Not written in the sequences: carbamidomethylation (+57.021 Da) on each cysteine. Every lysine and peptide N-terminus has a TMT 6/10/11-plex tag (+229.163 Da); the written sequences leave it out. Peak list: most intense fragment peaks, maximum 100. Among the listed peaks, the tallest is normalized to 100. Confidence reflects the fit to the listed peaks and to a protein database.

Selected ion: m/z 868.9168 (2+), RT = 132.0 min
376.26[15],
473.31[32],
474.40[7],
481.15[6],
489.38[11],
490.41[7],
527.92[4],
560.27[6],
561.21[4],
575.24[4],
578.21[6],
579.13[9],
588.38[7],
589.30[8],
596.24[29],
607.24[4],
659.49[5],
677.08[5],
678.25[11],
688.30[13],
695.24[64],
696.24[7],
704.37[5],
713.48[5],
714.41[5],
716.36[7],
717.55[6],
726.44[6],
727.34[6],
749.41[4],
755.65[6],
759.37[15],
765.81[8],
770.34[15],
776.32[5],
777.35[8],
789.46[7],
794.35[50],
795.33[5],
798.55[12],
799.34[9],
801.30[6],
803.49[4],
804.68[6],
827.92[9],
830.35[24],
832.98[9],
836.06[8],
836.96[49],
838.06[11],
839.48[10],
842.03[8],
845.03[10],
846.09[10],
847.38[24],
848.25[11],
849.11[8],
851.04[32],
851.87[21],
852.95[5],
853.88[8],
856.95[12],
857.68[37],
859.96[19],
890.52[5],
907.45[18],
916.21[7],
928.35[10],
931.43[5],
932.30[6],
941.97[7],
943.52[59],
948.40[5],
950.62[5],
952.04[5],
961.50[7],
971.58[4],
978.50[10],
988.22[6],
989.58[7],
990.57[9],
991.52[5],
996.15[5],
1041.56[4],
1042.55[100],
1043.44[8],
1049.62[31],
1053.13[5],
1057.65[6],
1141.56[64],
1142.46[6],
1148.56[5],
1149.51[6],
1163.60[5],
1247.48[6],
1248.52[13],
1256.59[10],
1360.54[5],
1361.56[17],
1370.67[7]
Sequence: DDDIAALVVDNGSGM[Oxidation]
Confidence: confident
Chemical formula: C68[13C]4H118N17[15N]O29S; Intensity explained: 47%; Bonds covered: 9 of 14; Protein match: Actin, cytoplasmic 1 (ACTB, P60709); Location: 2-16; Taxon: Homo sapiens; Precursor neutral mass: 1735.819 Da; Termini: one end was not made by the enzyme; Residues whose order the peaks leave open: D1-D3, G12-M15
Fragment ions: 1042.55 is b8; 1141.56 is b9; 695.24 is y7; 943.52 is b7; 794.35 is y8; 1049.62 is y11; 596.24 is y6; 830.35 is b6; 859.96 is prec-H2O++; 907.45 is y9; 759.37 is b5; 688.30 is b4; 678.25 is y7-NH3; 978.50 is y10; 1256.59 is b10; 579.13 is y6-NH3; 1043.44 is b8 13C; 777.35 is y8-NH3; 696.24 is y7 13C; 961.50 is y10-NH3; 1370.67 is b11; 1142.46 is b9 13C; 481.15 is y5; 578.21 is y6-H2O; 795.33 is y8 13C; 776.32 is y8-H2O; 575.24 is b3

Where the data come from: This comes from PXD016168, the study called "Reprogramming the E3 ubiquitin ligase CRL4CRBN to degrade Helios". Sample source (organism): Homo sapiens. The sample: run type: fraction series; strain: Jurkat; material: cells; health: T-cell acute lymphoblastic leukemia cell line; time: 4 hours; tmt channels: vehicle (DMSO) x3, ALV1 1 µM, ALV2 1 µM; fraction: 4. Digestion enzyme: trypsin. The spectra come from Orbitrap Fusion Lumos, and fragmentation was by CID. Fragments were measured at unit resolution, so match them within 0.5 m/z.